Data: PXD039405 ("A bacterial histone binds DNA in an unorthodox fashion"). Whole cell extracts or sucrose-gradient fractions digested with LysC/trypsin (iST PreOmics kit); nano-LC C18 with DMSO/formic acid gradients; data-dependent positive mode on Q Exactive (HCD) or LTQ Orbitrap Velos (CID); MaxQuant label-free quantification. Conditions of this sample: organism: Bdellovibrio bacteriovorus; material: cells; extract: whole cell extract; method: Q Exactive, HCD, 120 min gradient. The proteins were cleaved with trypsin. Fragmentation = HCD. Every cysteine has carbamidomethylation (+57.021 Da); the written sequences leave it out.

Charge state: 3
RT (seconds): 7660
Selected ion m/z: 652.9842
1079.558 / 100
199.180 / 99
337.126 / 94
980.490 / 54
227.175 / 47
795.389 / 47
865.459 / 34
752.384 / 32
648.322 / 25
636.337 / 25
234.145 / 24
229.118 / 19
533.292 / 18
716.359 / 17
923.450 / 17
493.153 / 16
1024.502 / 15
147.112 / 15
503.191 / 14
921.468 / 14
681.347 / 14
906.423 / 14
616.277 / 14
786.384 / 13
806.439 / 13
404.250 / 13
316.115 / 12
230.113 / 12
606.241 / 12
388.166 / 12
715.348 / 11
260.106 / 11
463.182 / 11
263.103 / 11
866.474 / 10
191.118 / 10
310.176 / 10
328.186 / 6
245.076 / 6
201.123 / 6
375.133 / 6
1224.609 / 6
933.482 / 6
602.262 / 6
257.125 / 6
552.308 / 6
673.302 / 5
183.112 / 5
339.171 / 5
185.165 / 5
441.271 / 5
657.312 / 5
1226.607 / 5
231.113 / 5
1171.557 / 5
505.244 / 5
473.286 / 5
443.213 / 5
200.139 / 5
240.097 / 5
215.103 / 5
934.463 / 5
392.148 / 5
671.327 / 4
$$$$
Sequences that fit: {"IDMQQVAFTQFDEAVSK": "very strong"}
Chemical formula: C86H133N21O29S
Theoretical neutral mass: 1955.9299 Da
Intensity explained: 30%
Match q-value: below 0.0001
From protein: histidine kinase (B9G79_02905, A0A1Z3N542)
Residues whose order the peaks leave open: I1-D2, M3-Q5, A14-V15
Annotation: {"y1": 147.112, "y2": 234.145, "y4": 404.250, "y5": 533.292, "y6": 648.322, "y7": 795.389, "y8": 923.450, "y9": 1024.502, "y10": 1171.557, "y12++": 671.327, "b2": 229.118, "b5": 616.277, "b6": 715.348, "b7": 786.384, "y8-NH3": 906.423, "y11-H2O": 1224.609, "a2": 201.123, "DEA internal": 316.115, "DMQ internal": 375.133, "MQQ internal": 388.166, "FDE internal": 392.148, "FDEA internal": 463.182, "DMQQ internal": 503.191}
Likely co-fragmented peptide: LIVDLAEELYK [z=2] - b2 227.175, y2 310.176, b4 441.271, y5 681.347, y6 752.384, y8 980.490, y9 1079.558